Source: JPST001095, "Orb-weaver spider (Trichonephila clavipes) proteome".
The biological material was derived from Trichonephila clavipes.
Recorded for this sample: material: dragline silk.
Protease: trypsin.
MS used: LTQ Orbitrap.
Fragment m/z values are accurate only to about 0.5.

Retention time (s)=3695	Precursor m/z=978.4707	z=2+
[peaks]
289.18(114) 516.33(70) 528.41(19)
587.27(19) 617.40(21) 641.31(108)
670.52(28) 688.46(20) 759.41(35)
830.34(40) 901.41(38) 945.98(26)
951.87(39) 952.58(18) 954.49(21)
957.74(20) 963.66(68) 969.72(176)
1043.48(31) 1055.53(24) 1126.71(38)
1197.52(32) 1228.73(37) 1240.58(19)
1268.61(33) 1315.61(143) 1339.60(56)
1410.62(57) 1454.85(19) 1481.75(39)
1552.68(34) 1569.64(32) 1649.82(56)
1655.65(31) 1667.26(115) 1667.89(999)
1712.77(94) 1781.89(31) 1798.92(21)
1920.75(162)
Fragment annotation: b21 (1667.89); precursor-H2O++ (969.72); y3 (289.18); b18 (1410.62); b21-H2O (1649.82); y10 (830.34); b19 (1481.75); y11 (901.41); y9 (759.41); b20 (1552.68); b16 (1268.61); b15 (1197.52); b23 (1781.89); b13 (1055.53); y7 (617.40); y12-H2O (954.49); y8 (688.46); a16 (1240.58)
Possible identities:
* AAAAAADGGRGDAAAAAAAADGGR [fairly high]
Chemical formula: C76H126N30O31 | Backbone bonds with an ion: 10 of 23 | From protein: Major ampullate spidroin 3B variant 1 (MaSp3B1, A0A8X6WL15) | Protein positions: 1019-1042 | Organism: Trichonephila clavipes | Order not shown by the fragments: A1-A13